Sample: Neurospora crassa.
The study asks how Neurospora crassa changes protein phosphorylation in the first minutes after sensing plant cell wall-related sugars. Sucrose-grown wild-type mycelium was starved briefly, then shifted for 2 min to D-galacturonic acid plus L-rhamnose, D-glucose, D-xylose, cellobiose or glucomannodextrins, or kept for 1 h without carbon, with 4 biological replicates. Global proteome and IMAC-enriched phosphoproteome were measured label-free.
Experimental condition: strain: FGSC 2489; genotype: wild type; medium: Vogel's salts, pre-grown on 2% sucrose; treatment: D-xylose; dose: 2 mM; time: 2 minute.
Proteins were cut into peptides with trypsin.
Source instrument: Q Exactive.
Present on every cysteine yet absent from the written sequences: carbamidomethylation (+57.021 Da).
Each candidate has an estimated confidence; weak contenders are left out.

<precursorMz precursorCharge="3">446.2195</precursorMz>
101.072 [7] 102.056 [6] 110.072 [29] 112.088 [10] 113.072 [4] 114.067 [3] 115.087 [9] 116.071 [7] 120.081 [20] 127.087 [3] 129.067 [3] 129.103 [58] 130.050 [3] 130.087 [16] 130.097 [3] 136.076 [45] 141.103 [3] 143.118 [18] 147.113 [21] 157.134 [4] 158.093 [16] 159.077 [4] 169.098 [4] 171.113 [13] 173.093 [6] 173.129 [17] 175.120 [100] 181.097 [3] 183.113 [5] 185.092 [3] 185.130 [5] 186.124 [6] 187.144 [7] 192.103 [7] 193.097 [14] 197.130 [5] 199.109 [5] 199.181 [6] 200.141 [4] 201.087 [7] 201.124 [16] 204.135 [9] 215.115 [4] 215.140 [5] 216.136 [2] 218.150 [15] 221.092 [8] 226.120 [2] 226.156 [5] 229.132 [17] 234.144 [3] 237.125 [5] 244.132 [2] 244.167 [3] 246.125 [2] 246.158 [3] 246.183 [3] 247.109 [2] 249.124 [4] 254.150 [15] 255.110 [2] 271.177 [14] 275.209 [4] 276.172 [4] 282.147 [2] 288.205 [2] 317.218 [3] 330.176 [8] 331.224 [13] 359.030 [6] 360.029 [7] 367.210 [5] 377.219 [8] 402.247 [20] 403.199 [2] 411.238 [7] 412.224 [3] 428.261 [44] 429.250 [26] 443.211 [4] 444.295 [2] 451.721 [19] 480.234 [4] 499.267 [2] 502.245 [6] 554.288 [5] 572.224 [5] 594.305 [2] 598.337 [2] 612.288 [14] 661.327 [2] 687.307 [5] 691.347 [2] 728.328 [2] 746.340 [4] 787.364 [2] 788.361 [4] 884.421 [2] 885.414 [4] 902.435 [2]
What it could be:
- LGYTPTEEDRR 0.99
PTMs: none | Elemental formula: C56H89N17O21 | Calculated monoisotopic mass: 1335.6419 Da | Precursor mass error: -3.9 ppm | Matched intensity: 33% | Bonds covered: 7 of 10 | Protein: Uncharacterized protein (NCU05286, V5IMT3) | Protein positions: 39-49 | Organism: Neurospora crassa | Order not fixed by the main ion series: T6-D9
Peak annotations:
ion	m/z
y1	175.120
y2	331.224
y6(2+)	403.199
y7	902.435
y7(2+)	451.721
y8(2+)	502.245
y10(2+)	612.288
b2	171.113
y1-NH3	158.093
y3-NH3(2+)	215.115
y5-NH3	687.307
y6-H2O	787.364
y6-NH3	788.361
y7-H2O	884.421
y7-NH3	885.414
y7-NH3(2+)	443.211
a2	143.118
internal-PTEED	572.224
internal-PTEEDR	728.328
Imm-E	102.056
Imm-R-NH3	112.088
Imm-Y	136.076